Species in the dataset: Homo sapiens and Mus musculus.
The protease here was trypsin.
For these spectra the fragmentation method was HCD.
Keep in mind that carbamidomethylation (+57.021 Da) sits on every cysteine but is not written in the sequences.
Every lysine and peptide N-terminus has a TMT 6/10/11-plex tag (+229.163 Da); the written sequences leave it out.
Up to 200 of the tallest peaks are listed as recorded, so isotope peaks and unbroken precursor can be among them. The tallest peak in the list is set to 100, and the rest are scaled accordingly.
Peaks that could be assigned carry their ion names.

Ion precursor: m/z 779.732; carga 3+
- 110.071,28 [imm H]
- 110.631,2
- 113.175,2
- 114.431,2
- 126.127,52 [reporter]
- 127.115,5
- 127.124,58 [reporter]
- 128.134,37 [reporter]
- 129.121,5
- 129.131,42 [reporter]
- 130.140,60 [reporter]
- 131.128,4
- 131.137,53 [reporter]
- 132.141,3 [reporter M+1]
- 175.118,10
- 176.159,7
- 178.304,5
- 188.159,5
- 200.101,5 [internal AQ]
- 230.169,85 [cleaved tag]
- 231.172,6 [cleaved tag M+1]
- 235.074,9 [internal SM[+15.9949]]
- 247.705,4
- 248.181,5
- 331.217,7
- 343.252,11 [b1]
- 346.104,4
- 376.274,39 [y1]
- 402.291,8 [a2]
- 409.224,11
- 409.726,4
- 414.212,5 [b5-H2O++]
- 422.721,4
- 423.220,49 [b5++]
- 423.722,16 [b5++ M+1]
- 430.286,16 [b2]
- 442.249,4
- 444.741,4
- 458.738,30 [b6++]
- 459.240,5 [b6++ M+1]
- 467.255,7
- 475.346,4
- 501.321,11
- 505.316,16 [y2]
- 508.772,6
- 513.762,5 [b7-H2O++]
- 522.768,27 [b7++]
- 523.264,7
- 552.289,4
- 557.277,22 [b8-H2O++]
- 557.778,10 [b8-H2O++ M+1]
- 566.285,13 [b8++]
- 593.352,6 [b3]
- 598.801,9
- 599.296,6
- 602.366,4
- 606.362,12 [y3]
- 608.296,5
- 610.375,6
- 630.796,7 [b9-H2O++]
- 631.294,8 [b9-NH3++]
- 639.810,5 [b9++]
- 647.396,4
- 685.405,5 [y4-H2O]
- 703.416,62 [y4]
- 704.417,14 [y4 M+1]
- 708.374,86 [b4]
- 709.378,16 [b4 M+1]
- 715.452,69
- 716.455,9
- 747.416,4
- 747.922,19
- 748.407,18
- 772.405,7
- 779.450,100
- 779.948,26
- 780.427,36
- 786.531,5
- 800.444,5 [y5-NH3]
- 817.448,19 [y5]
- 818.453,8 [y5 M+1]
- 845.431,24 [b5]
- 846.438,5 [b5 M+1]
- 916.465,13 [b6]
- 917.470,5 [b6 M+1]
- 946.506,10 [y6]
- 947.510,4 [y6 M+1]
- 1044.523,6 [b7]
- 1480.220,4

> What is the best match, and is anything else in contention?
1. LSYDHAQSM[+15.9949]IENPTEK [0.99]

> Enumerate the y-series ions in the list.
y1, y2, y3, y4, y5 and y6.

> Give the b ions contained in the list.
b1, b2, b3, b4, b5, b6, b7, b8 and b9.